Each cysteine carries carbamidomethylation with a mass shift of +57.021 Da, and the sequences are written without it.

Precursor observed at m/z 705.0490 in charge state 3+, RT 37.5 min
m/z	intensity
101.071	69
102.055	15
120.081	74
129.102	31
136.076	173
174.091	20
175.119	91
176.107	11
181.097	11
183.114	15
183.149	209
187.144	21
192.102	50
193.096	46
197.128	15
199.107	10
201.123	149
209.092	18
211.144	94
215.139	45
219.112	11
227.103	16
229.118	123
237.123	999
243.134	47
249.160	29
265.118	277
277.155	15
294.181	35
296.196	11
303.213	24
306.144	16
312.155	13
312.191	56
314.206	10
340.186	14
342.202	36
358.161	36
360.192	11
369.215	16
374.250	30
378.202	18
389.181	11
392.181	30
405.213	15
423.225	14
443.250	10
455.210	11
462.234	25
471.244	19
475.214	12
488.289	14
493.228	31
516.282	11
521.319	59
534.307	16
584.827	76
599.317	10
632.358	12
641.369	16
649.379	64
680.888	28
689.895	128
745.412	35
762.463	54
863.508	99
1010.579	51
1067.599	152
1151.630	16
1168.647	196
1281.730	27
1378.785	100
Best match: TYLDIEPITGFTLQFAKR
How sure: secure, 99%
PTMs: none
Calculated monoisotopic mass: 2112.1255 Da
Backbone bonds with an ion: 15 of 17
Stretches of unproven order: T1-Y2, I5-E6
Ions assigned:
101.071,immonium Q
102.055,immonium E
120.081,immonium F
136.076,immonium Y
175.119,y(1)
183.149,internal PI-CO
187.144,internal IT-CO
197.128,internal IT-H2O
199.107,internal EP-CO
201.123,internal LD-CO
209.092,internal EP-H2O
211.144,internal PI
215.139,internal IT
219.112,internal FA
227.103,internal EP
229.118,internal LD
237.123,a(2)
243.134,internal IE
249.160,internal YL-CO
265.118,b(2)
277.155,internal YL
294.181,internal PIT-H2O
303.213,y(2)
306.144,internal TGF
312.191,internal PIT
340.186,internal IEP
342.202,internal LDI
358.161,internal DIE
360.192,b(3)-H2O
369.215,internal PITG
374.250,y(3)
378.202,b(3)
392.181,internal YLD
455.210,internal DIEP
471.244,internal LDIE
475.214,b(4)-H2O
493.228,b(4)
516.282,internal PITGF
521.319,y(4)
534.307,y(9)++
584.827,y(10)++
641.369,y(11)++
649.379,y(5)
680.888,y(12)-H2O++
689.895,y(12)++
745.412,y(13)-H2O++
762.463,y(6)
863.508,y(7)
1010.579,y(8)
1067.599,y(9)
1168.647,y(10)
1281.730,y(11)
1378.785,y(12)

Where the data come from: Organism(s): Homo sapiens. Sample conditions: material: tumor-near breast tissue section; clinical group: breast adenocarcinoma; method: label-free LC-MS/MS, Q Exactive. The digesting enzyme was trypsin. Precursor fragmentation: HCD.